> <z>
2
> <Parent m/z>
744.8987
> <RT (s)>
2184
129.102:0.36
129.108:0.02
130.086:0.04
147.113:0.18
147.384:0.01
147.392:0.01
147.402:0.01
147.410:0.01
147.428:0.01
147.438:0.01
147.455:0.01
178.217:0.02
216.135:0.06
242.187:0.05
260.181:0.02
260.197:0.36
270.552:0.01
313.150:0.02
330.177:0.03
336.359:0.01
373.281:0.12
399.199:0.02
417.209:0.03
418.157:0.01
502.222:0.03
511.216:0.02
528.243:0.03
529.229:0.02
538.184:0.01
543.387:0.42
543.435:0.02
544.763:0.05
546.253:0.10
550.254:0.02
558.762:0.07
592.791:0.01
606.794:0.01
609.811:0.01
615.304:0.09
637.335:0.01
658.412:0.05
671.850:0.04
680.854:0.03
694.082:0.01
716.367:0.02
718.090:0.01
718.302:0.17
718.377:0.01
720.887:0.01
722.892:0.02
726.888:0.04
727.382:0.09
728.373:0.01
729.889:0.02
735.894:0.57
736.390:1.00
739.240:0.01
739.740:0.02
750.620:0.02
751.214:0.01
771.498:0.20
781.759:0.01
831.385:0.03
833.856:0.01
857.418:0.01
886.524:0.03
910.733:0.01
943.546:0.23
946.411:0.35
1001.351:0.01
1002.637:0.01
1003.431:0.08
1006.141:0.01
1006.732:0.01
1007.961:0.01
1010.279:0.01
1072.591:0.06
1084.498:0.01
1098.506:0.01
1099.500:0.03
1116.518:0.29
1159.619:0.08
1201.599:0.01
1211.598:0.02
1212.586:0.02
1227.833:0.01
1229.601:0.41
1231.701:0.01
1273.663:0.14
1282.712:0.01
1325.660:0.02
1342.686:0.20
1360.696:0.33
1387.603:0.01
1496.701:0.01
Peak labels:
* 129.102 = y1-H2O
* 130.086 = y1-NH3
* 147.113 = y1
* 216.135 = b2
* 242.187 = y2-H2O
* 260.197 = y2
* 313.150 = b3-NH3
* 330.177 = b3
* 373.281 = y3
* 399.199 = b4-H2O
* 417.209 = b4
* 418.157 = int. SNSE
* 502.222 = b10++
* 528.243 = b5-H2O
* 529.229 = b5-NH3
* 543.387 = y5
* 546.253 = b5
* 550.254 = b11-NH3++
* 558.762 = b11++
* 606.794 = b12-NH3++
* 615.304 = b12++
* 637.335 = y12++
* 658.412 = y6
* 671.850 = b13++
* 680.854 = y13++
* 718.302 = b7
* 735.894 = precursor-H2O++
* 736.390 = precursor-NH3++
* 771.498 = y7
* 831.385 = b8
* 886.524 = y8
* 943.546 = y9
* 946.411 = b9
* 1003.431 = b10
* 1072.591 = y10
* 1098.506 = b11-H2O
* 1099.500 = b11-NH3
* 1116.518 = b11
* 1159.619 = y11
* 1201.599 = a12
* 1211.598 = b12-H2O
* 1229.601 = b12
* 1273.663 = y12
* 1325.660 = b13-NH3
* 1342.686 = b13
* 1360.696 = y13
Rank 1: KSNSEGDLDGLILK
Estimated confidence: 0.99
Precursor mass error: -0.2 ppm; Share of listed intensity explained: 89%; Bonds covered: 13 of 13; Measured neutral mass: 1487.783 Da; Stretches of unproven order: none

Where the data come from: Peptide fragmentation: HCD. Sample: chemically synthesised peptides.